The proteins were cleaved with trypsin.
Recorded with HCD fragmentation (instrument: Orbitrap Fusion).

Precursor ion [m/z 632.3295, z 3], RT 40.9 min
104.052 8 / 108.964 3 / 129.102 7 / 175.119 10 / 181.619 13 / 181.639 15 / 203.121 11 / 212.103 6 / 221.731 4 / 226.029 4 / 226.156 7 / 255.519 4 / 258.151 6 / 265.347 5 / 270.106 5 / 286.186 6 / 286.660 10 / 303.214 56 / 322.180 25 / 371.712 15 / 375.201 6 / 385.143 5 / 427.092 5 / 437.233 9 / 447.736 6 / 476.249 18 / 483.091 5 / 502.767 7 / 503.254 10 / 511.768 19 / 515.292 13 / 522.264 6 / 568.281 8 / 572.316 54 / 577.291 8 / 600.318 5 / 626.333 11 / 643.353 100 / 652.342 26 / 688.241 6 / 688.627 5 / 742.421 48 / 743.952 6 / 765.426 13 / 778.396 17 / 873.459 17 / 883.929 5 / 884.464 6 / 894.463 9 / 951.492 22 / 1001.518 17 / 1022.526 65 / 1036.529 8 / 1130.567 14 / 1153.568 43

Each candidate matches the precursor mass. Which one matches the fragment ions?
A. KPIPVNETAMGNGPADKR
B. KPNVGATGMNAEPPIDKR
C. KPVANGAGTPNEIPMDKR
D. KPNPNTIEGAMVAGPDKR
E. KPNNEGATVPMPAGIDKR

KPNPNTIEGAMVAGPDKR, option D. How many b and y ions does each candidate match? 6 for A, 5 for B, 4 for C, 26 for D and 5 for E.

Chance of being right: 99%
Labelled peaks: 104.052 -> immonium M, 175.119 -> y1, 212.103 -> internal-PN, 226.156 -> b2, 258.151 -> y4^2, 270.106 -> internal-GPD, 286.186 -> y2-NH3, 286.660 -> y5^2, 303.214 -> y2, 322.180 -> y6^2, 371.712 -> y7^2, 437.233 -> y8^2, 447.736 -> b8^2, 476.249 -> b9^2, 502.767 -> b10-H2O^2, 503.254 -> b10-NH3^2, 511.768 -> b10^2, 515.292 -> y4, 568.281 -> b11-H2O^2, 572.316 -> y5, 577.291 -> b11^2, 626.333 -> p-H2O^3, 643.353 -> y6, 652.342 -> b6, 742.421 -> y7, 765.426 -> b7, 778.396 -> y15^2, 873.459 -> y8, 894.463 -> b8, 951.492 -> b9, 1001.518 -> y10, 1022.526 -> b10, 1130.567 -> y11, 1153.568 -> b11